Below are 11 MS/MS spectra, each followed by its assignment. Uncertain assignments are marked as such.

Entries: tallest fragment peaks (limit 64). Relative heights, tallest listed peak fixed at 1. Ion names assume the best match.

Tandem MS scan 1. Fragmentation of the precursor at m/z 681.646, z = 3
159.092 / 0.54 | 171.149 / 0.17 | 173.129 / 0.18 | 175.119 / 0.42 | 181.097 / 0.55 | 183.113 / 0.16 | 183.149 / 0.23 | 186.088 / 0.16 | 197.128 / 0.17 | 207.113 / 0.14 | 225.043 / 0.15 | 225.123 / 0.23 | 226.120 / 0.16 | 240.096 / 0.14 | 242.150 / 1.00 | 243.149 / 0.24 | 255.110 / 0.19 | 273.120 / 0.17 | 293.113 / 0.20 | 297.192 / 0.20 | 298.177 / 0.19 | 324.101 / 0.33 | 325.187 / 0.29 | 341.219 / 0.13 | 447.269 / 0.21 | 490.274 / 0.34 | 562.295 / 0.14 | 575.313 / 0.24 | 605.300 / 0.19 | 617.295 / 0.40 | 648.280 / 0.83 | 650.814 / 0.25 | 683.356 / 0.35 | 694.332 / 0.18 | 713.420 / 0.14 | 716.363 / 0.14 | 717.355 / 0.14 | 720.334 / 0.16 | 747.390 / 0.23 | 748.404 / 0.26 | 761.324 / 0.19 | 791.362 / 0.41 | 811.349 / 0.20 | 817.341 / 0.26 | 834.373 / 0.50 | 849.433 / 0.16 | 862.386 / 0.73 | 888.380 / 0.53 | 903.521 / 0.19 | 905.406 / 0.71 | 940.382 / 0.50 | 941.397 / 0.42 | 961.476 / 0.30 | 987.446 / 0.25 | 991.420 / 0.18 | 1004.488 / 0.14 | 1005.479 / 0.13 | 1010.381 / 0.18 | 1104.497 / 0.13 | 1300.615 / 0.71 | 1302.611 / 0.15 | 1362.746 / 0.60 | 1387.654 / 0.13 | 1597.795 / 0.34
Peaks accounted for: none made
Interpretation: unknown
Precursor neutral mass: 2041.916 Da

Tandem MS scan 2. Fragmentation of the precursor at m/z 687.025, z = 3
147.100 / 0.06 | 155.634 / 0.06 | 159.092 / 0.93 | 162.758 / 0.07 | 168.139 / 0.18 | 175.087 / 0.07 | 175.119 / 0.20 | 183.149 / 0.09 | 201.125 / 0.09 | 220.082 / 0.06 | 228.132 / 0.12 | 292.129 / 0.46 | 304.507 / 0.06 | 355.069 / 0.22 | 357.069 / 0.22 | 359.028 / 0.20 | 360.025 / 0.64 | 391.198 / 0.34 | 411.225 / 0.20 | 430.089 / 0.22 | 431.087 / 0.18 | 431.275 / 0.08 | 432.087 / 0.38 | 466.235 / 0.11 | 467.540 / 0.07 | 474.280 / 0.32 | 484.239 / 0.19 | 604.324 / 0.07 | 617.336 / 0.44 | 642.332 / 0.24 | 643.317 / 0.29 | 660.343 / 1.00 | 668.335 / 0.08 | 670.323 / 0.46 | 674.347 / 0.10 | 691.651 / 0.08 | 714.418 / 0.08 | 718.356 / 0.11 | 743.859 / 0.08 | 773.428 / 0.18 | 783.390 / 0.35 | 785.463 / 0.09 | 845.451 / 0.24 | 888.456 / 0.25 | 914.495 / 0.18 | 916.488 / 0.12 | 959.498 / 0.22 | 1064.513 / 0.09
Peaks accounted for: y(1) 175.119 | y(4) 474.280 | y(6) 660.343 | y(7) 773.428 | y(8) 888.456 | y(9) 959.498 | b(2) 292.129 | b(3) 391.198 | b(6) 714.418 | b(7) 785.463 | b(8) 914.495 | y(6)-H2O 642.332 | y(6)-NH3 643.317 | int(QV) 228.132 | int(PIAE) 411.225 | int(PIAEWA) 668.335 | immonium W 159.092
Interpretation: YQVLPIAEWADLGEGAK[+43.0058]R, probable, 90%
Modifications: carbamylation on K17
Elemental formula: C93H143N25O28
Matched intensity: 49%
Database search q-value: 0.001
Species: Pseudomonas aeruginosa
Precursor neutral mass: 2058.053 Da

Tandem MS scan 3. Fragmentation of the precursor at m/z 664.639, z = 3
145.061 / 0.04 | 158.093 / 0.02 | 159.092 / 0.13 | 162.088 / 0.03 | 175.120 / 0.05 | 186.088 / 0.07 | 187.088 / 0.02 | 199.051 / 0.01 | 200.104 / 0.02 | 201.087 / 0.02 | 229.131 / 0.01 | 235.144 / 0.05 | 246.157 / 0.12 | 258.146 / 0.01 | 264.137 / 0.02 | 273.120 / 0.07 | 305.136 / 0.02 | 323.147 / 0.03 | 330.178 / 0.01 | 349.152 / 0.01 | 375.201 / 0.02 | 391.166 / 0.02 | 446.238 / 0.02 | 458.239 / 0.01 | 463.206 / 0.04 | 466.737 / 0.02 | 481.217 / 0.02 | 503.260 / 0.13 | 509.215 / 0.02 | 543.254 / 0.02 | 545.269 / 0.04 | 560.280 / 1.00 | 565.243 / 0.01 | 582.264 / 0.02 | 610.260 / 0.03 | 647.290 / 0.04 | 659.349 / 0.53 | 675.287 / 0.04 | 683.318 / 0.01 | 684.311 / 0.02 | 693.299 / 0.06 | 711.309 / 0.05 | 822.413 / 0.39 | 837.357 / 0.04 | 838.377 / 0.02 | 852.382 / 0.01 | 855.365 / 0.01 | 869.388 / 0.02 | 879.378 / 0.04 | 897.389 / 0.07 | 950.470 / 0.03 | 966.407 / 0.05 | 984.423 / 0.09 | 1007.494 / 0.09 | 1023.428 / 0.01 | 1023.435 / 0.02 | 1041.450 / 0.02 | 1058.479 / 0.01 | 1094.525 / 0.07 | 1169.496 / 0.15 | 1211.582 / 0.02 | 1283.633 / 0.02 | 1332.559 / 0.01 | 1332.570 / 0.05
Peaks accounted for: y(1) 175.120 | y(2) 246.157 | y(6) 659.349 | y(6)++ 330.178 | y(7) 822.413 | y(10) 1211.582 | y(1)-NH3 158.093 | y(2)-NH3 229.131
Interpretation: SDVGK[+100.0160]GHPEYYQDVAAR, uncertain, 40%; else none of these, uncertain, 60%
Precursor neutral mass: 1990.895 Da

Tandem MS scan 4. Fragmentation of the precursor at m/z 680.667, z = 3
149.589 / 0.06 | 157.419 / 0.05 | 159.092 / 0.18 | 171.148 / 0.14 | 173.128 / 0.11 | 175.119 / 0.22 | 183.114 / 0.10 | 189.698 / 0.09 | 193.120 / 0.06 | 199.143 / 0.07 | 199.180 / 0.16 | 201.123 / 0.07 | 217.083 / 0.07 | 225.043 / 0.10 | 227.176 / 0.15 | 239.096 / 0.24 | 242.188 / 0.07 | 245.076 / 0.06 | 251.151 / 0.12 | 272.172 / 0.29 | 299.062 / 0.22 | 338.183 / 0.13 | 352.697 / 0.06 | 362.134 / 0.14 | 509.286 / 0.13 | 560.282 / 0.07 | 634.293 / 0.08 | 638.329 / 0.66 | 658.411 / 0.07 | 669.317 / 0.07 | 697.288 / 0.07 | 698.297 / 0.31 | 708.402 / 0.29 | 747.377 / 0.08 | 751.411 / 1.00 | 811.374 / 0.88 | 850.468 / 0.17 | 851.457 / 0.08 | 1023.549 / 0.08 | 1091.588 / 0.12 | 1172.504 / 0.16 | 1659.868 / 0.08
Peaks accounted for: y(1) 175.119 | y(2) 338.183 | y(3) 509.286 | y(4) 638.329 | y(5) 751.411 | b(2) 251.151 | b(7) 698.297 | b(8) 811.374 | b(7)-CH4SO 634.293 | b(8)-CH4SO 747.377 | b(11)-H2O 1172.504 | int(TV-CO) 173.128 | int(TV-H2O) 183.114 | int(TV) 201.123 | int(DT) 217.083
Interpretation: LHGM[+15.9949]GDALYDTVIEK[+43.0058]YR, probable, 90%
Modifications: oxidation on M4 and carbamylation on K15
Elemental formula: C89H138N24O29S
Matched intensity: 56%
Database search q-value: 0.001
Precursor neutral mass: 2038.979 Da

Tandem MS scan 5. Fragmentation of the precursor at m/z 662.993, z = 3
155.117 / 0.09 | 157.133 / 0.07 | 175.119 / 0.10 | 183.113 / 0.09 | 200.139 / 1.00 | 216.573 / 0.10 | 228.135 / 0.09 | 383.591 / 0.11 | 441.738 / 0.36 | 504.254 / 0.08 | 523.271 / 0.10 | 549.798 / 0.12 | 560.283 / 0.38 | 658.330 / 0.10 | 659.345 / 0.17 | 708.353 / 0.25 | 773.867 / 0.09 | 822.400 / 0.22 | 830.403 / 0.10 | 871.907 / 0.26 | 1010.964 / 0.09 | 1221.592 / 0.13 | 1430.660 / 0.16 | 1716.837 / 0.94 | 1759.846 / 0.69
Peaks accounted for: y(1) 175.119 | y(6) 708.353 | y(9)++ 504.254 | y(11) 1221.592 | y(16) 1759.846 | b(2) 228.135 | y(16)-NH3++ 871.907 | a(2) 200.139
Interpretation: NIGIC[+57.0215]AHVDAGK[+43.0058]TTTTER, outside chance, 15%; else [+43.0058]-NIGIC[+57.0215]AHVDAGKTTTTER, outside chance, 10%; else none of these, favoured, 75%
The doubt is over which residue is modified.
Precursor neutral mass: 1985.957 Da

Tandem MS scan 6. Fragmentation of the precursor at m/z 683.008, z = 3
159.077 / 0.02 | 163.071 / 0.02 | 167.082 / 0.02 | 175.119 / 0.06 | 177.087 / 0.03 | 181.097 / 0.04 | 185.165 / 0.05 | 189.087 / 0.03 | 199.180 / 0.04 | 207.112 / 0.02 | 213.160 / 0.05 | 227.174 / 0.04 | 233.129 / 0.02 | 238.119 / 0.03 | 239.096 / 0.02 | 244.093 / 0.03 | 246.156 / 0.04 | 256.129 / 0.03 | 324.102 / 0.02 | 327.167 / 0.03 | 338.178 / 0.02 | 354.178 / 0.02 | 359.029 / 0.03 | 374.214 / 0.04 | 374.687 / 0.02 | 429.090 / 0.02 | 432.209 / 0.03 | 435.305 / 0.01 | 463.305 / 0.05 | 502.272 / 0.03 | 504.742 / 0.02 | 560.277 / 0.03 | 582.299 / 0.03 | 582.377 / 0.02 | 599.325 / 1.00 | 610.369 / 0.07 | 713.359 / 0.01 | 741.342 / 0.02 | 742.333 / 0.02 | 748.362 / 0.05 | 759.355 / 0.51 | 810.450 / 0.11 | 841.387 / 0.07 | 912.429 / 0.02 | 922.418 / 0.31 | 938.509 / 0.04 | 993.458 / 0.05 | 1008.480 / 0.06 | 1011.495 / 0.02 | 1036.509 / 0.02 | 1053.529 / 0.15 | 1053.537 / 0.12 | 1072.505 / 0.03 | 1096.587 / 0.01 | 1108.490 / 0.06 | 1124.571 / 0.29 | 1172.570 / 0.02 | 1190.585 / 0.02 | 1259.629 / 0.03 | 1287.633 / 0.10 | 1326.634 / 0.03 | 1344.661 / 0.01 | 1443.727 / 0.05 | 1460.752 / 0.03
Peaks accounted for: y(1) 175.119 | y(2) 246.156 | y(3) 374.214 | y(4) 502.272 | y(5) 599.325 | y(6) 759.355 | y(7) 922.418 | y(8) 993.458 | y(9) 1108.490 | b(2) 213.160 | b(4) 463.305 | b(5) 610.369 | b(7) 810.450 | b(8) 938.509 | b(9) 1053.537 | b(10) 1124.571 | b(11) 1287.633 | y(5)-NH3 582.299 | y(6)-NH3 742.333 | b(9)-NH3 1036.509 | a(2) 185.165 | a(4) 435.305 | a(5) 582.377 | a(10) 1096.587 | a(11) 1259.629 | int(QD) 244.093 | int(YC[+57.0215]) 324.102 | int(PQQ) 354.178
Interpretation: LVLHFAEQDAYC[+57.0215]PQQAR via the M+1 peak, probable, 90%
Modifications: carbamidomethylation on C12
Elemental formula: C90H136N26O27S
Matched intensity: 74%
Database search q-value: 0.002
Precursor neutral mass: 2046.002 Da (M+1 peak)

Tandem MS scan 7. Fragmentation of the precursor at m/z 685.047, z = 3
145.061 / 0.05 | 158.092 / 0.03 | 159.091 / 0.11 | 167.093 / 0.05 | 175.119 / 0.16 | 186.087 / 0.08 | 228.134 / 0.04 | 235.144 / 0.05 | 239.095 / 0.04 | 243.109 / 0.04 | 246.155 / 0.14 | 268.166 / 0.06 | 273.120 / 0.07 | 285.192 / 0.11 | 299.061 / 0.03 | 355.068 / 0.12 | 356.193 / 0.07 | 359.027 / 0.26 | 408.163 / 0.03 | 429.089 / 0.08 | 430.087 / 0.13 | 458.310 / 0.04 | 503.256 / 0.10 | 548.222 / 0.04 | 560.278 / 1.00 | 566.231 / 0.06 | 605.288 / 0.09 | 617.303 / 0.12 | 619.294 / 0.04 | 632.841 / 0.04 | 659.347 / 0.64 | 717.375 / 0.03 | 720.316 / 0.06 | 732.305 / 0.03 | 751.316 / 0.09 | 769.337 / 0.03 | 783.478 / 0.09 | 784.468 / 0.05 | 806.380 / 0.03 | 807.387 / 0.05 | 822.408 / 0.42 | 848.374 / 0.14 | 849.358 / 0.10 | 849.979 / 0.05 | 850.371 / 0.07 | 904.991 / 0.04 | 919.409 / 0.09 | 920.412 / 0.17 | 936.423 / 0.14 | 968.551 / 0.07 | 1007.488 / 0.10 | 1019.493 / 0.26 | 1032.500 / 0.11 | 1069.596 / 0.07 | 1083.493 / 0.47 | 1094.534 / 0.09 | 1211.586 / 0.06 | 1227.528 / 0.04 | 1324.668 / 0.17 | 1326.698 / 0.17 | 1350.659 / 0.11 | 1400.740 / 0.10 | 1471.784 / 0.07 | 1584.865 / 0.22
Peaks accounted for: y(1) 175.119 | y(2) 246.155 | y(4) 458.310 | y(7) 783.478 | y(9) 968.551 | y(10) 1069.596 | y(12) 1400.740 | y(13) 1471.784 | y(14) 1584.865 | b(2) 228.134 | b(3) 356.193 | y(1)-NH3 158.092 | y(16)-NH3++ 904.991
Interpretation: LNQILAHH[+57.0215]TGQPLDVIAR, uncertain, 40%; else LNQILAH[+57.0215]HTGQPLDVIAR, outside chance, 35%; else none of these, outside chance, 25%
The doubt is over which residue is modified.
Precursor neutral mass: 2052.119 Da

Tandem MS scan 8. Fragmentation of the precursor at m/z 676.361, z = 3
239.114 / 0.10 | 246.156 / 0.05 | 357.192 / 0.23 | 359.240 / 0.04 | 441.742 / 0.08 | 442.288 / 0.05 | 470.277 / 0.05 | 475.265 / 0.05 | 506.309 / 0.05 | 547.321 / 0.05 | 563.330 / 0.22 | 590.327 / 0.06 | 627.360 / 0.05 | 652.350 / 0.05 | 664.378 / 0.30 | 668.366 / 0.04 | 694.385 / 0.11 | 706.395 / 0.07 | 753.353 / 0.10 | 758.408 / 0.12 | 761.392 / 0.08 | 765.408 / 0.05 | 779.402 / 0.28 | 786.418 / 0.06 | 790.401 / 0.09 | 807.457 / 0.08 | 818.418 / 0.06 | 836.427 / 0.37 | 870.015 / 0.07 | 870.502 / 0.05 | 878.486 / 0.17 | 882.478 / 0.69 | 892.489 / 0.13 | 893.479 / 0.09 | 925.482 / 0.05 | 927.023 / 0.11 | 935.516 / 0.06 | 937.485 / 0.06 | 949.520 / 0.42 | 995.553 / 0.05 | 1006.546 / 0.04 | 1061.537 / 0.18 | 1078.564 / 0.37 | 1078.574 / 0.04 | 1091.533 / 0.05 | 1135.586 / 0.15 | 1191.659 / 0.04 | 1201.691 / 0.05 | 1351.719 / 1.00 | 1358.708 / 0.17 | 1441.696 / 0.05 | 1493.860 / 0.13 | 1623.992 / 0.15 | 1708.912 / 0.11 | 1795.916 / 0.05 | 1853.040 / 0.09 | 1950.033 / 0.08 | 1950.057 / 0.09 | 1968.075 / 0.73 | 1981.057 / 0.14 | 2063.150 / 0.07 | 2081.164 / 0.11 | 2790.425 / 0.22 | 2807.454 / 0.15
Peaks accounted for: y(2) 246.156 | y(3) 359.240 | y(4) 506.309 | y(5) 563.330 | y(6) 664.378 | y(7) 779.402 | y(8) 892.489 | y(9) 1078.564 | b(8) 807.457 | b(9) 878.486 | b(10) 949.520 | b(10)++ 475.265 | b(11) 1135.586 | b(15)++ 761.392 | y(9)-NH3 1061.537 | b(17)-H2O++ 882.478 | y(8) isotope 893.479
Interpretation: ILGHPAFAAAE[+57.0215]LDTGFIAR, favoured, 70%; else ILGHPAFAAAELD[+57.0215]TGFIAR, outside chance, 5%; else none of these, outside chance, 25%
The doubt is over which residue is modified.
Precursor neutral mass: 2026.061 Da

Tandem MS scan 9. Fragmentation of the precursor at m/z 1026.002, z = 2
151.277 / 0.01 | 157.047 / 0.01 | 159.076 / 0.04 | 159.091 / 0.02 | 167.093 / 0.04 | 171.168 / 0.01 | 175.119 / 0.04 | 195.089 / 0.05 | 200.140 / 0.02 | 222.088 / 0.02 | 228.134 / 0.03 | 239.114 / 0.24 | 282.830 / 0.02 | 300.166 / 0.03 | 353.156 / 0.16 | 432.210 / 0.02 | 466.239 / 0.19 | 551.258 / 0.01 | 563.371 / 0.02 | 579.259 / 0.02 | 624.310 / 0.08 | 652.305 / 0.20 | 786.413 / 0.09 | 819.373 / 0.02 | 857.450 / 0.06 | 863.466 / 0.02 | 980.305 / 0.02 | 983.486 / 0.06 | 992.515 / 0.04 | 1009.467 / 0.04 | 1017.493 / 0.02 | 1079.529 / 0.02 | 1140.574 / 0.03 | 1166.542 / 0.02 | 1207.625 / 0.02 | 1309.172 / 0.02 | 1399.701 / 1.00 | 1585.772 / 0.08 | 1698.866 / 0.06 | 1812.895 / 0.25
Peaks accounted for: y(1) 175.119 | y(7) 863.466 | y(8) 992.515 | y(11) 1399.701 | y(12) 1585.772 | y(13) 1698.866 | y(14) 1812.895 | b(2) 239.114 | b(3) 353.156 | b(4) 466.239 | b(5) 652.305 | a(5) 624.310 | precursor-NH3++ 1017.493 | int(NL-CO) 200.140 | int(NL) 228.134 | int(HNLE[+57.0215]) 551.258
Interpretation: THNLE[+57.0215]PYFESFINNLR, uncertain, 40%; else none of these, uncertain, 60%
Precursor neutral mass: 2049.989 Da

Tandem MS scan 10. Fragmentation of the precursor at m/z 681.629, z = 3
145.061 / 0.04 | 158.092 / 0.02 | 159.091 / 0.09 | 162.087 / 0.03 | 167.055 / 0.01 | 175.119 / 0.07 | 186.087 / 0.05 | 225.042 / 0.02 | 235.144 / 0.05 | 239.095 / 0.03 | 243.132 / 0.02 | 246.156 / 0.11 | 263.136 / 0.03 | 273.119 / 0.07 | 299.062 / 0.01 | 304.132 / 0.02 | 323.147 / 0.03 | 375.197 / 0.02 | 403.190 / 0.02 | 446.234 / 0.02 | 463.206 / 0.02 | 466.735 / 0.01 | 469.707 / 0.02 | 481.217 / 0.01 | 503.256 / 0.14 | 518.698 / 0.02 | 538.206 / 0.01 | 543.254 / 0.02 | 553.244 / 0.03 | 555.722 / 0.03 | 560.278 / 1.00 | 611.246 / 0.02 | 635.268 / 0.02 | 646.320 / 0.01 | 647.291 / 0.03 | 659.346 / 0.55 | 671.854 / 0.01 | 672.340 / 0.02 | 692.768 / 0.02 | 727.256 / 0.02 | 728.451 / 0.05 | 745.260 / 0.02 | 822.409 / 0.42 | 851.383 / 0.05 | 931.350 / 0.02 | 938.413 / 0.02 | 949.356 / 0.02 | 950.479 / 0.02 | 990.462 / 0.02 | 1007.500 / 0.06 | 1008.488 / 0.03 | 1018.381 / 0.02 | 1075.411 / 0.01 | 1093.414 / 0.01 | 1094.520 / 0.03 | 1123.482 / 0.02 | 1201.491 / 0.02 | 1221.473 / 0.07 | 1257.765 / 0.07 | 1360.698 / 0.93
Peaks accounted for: y(1) 175.119 | y(2) 246.156 | y(3) 375.197 | y(4) 446.234 | y(5) 503.256 | y(6) 560.278 | y(7) 659.346 | y(8) 822.409 | y(9) 950.479 | y(10) 1007.500 | y(11) 1094.520 | b(2) 186.087 | b(3) 323.147 | b(5) 481.217 | b(8) 949.356 | b(9)++ 518.698 | b(10) 1093.414 | b(11) 1221.473 | b(12)++ 692.768 | y(6)-NH3 543.254 | y(8)-NH3++ 403.190 | y(9)-H2O++ 466.735 | y(10)-NH3 990.462 | b(5)-H2O 463.206 | b(7)-H2O 745.260 | b(8)-H3PO4 851.383 | b(8)-H2O 931.350 | b(9)-H3PO4 938.413 | b(9)-H2O 1018.381 | b(9)-H3PO4++ 469.707 | b(10)-H2O++ 538.206 | b(11)-H3PO4 1123.482 | a(2) 158.092 | int(SG) 145.061 | int(YV-CO) 235.144 | int(YV) 263.136 | int(SGQ) 273.119 | immonium W 159.091 | y(10) isotope 1008.488
Interpretation: NAHSAT[+79.9663]TWSGQYVGGAEAR, uncertain, 60%; else NAHS[+79.9663]ATTWSGQYVGGAEAR, outside chance, 25%; else NAHSATT[+79.9663]WSGQYVGGAEAR, outside chance, 10%
The doubt is over which residue is modified.
Species: Streptomyces avidinii
Precursor neutral mass: 2041.865 Da

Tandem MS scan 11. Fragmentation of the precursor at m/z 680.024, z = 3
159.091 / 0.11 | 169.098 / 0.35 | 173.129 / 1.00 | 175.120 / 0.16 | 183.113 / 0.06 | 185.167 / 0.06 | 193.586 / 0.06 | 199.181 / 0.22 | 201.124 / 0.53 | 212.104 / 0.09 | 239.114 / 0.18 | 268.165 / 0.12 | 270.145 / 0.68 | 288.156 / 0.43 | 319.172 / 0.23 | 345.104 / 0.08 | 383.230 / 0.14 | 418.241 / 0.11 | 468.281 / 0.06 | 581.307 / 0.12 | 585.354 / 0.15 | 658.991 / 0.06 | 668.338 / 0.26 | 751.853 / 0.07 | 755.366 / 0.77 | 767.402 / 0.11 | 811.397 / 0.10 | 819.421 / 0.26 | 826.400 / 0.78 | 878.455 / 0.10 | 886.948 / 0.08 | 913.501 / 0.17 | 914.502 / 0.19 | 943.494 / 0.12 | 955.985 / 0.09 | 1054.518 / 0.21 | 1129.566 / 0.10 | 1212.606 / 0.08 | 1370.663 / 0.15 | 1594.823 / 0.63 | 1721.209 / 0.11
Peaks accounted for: y(1) 175.120 | y(3) 319.172 | y(4) 418.241 | y(5) 581.307 | y(6) 668.338 | y(7) 755.366 | y(8) 826.400 | y(10) 1054.518 | y(12) 1212.606 | y(14) 1370.663 | y(17)++ 819.421 | b(2) 201.124 | b(3) 288.156 | b(10) 913.501 | b(2)-H2O 183.113 | b(3)-H2O 270.145 | b(4)-H2O 383.230 | a(2) 173.129 | int(PA) 169.098 | int(PAV) 268.165 | b(10) isotope 914.502
Interpretation: SISLPAVGTSAGK[+43.0058]ASSYVSGR, probable, 90%
Modifications: carbamylation on K13
Elemental formula: C86H144N26O31
Matched intensity: 72%
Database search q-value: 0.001
Precursor neutral mass: 2037.050 Da

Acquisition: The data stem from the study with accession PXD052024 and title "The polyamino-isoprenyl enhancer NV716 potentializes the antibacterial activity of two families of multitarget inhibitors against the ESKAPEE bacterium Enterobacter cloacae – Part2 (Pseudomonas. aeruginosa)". The biological material was derived from Pseudomonas aeruginosa BWHPSA046. Protease used: trypsin. The peptides were measured on Q Exactive Plus. Fragments with a clear isotope pattern were recalculated as singly charged ions.